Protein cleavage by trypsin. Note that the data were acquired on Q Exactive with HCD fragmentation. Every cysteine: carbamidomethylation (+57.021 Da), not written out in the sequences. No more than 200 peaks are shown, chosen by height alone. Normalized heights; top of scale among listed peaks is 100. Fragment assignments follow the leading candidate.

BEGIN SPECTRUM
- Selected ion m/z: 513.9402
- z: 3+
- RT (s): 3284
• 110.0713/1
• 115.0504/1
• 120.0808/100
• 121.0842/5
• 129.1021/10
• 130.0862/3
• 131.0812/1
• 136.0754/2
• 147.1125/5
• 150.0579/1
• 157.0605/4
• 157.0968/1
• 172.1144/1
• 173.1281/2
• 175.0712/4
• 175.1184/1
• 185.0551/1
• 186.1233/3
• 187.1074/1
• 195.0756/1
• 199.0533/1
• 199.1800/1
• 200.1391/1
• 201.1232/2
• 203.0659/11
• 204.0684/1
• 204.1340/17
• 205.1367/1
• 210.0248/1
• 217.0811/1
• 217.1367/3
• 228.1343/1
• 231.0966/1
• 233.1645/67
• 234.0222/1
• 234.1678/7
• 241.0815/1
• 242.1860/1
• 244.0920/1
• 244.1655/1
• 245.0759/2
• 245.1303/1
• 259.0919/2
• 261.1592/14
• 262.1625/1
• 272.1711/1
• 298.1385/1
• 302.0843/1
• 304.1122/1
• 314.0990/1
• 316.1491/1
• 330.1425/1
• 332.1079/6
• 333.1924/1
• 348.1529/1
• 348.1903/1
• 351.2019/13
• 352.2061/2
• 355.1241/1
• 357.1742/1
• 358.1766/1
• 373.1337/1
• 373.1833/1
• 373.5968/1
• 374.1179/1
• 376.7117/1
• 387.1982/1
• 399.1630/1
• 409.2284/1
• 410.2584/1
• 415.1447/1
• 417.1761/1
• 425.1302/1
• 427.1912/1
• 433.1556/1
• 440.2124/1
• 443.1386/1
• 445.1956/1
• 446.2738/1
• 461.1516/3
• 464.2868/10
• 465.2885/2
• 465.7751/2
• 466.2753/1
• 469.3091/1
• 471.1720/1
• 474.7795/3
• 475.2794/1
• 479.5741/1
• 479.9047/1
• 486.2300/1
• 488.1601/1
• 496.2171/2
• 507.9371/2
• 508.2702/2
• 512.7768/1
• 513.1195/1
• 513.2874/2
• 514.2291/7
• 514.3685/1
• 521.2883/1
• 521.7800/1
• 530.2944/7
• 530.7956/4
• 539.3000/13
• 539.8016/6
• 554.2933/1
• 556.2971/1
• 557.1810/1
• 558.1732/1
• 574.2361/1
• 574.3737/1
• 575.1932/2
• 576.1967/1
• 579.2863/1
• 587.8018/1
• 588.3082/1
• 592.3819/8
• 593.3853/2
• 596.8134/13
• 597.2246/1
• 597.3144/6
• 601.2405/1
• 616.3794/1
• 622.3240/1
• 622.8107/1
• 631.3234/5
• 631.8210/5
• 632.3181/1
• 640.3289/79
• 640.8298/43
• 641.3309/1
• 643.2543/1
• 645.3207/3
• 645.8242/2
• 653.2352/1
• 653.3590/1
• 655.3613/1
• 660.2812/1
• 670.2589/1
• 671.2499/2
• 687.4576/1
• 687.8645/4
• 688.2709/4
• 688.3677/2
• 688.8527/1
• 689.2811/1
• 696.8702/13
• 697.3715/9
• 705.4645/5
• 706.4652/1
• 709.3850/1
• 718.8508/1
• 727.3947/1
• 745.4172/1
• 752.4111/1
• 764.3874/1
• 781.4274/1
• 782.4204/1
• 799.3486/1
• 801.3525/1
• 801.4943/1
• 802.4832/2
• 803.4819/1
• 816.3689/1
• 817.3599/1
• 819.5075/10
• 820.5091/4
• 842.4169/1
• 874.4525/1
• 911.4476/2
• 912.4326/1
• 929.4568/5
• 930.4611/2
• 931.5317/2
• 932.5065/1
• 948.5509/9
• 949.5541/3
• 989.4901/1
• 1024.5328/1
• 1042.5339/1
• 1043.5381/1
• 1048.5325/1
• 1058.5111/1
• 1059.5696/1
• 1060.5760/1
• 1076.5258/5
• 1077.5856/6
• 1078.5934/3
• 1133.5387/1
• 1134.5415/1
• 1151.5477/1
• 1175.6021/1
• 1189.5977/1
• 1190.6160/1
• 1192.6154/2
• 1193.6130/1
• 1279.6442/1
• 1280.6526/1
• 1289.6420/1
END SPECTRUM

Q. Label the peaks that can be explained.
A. y1+ +K 147.11, y2+ +G 204.13, y3+ +F 351.20, y4+ +L 464.29, y5+ +K 592.38, y6+ +L 705.46, y7+ +N 819.51, y7++ 410.26, y8+ +E 948.55, y8++ 474.78, y9+ +E 1077.59, y9++ 539.30, y10+ +D 1192.62, y10++ 596.81, y11+ +S 1279.64, y11++ 640.33, y12++ +L 696.87, b2+ +FL 261.16, b3+ +S 348.19, b9+ 1076.53, b10+ +L 1189.60, y1-H2O+ 129.10, y1-NH3+ 130.09, y2-H2O+ 186.12, y2-NH3+ 187.11, y3-H2O+ 333.19, y4-H2O+ 446.27, y7-NH3+ 802.48, y8-NH3+ 931.53, y8-H2O++ 465.78, y9-H2O++ 530.29, y10-NH3+ 1175.60, y10-H2O++ 587.80, y11-H2O++ 631.32, y12-H2O++ 687.86, b9-H2O+ 1058.51, a2+ 233.16, a9+ 1048.53, prec-H2O+++ 507.94, internal LS-CO 173.13, internal SD-CO 175.07, internal SD-H2O 185.06, internal NL-CO 200.14, internal LS 201.12, internal SD 203.07, internal DE-CO 217.08, internal NL 228.13, internal EE-CO 231.10, internal EE-H2O 241.08, internal LK 242.19, internal EN 244.09, internal DE 245.08, internal EE 259.09, internal LSD-H2O 298.14, internal SDE-H2O 314.10, internal LSD 316.15, internal SDE 332.11, internal EEN-H2O 355.12, internal ENL 357.17, internal EEN 373.13, internal DEE 374.12, internal LSDE 445.20, internal SDEE 461.15, internal NLKL 469.31, internal DEEN 488.16, F immonium 120.08, F immonium 13C 121.08, internal SD 13C 204.07, y2+ 13C 205.14, a2+ 13C 234.17, b2+ 13C 262.16, y3+ 13C 352.21, y4+ 13C 465.29, y8-H2O++ 13C 466.28, y8++ 13C 475.28, prec-H2O+++ 13C 508.27, y9-H2O++ 13C 530.80, y9++ 13C 539.80, y10-H2O++ 13C 588.31, y5+ 13C 593.39, y10++ 13C 597.31, y11-H2O++ 13C 631.82, y11-H2O++ 13C2 632.32, y11++ 13C 640.83, y11++ 13C2 641.33, y12-H2O++ 13C 688.37, y12++ 13C 697.37, y6+ 13C 706.47, y7-NH3+ 13C 803.48, y7+ 13C 820.51, y8+ 13C 949.55, y9+ 13C 1078.59, y10+ 13C 1193.61, y11+ 13C 1280.65

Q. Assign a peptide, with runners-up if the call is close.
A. FLSDEENLKLFGK - 99%